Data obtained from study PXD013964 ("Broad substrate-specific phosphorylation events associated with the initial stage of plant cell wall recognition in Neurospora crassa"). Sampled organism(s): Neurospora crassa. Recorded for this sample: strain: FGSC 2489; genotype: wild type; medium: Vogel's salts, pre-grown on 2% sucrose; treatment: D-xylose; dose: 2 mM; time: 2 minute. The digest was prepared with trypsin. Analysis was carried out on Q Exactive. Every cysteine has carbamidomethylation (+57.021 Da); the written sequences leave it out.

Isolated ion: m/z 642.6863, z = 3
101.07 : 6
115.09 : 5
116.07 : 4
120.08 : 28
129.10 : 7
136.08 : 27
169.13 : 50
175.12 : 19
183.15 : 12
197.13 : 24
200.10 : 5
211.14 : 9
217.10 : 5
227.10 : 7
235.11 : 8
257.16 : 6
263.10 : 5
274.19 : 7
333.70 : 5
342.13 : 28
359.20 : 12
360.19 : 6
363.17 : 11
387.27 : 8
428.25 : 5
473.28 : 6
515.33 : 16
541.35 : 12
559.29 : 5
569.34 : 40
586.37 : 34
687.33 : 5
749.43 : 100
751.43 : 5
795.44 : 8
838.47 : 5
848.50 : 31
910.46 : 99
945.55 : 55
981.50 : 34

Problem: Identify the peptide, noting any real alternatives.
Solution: TTRPLPEDAPVYAQIVR - confident, 99%

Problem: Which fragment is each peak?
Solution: 101.07 imm(Q), 136.08 imm(Y), 169.13 internal PV-28, 175.12 y1, 183.15 internal PL-28, 197.13 internal PV, 200.10 internal AQ, 211.14 internal PL, 227.10 internal PE, 235.11 internal YA, 257.16 y2-17, 274.19 y2, 333.70 b6^2+, 342.13 internal PED, 359.20 b3, 360.19 internal PVY, 363.17 internal YAQ, 387.27 y3, 473.28 y8^2+, 515.33 y4, 541.35 a5, 559.29 internal PVYAQ, 569.34 b5, 586.37 y5, 749.43 y6, 795.44 b7, 848.50 y7, 910.46 b8, 945.55 y8, 981.50 b9

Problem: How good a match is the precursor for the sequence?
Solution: Calc. m/z 642.6863, error 0.0 ppm.

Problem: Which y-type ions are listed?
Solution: y1, y2, y3, y4, y5, y6, y7 and y8.

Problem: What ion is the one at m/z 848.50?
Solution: m/z 848.50 = y7; the last 7 residues (VYAQIVR), charge 1+.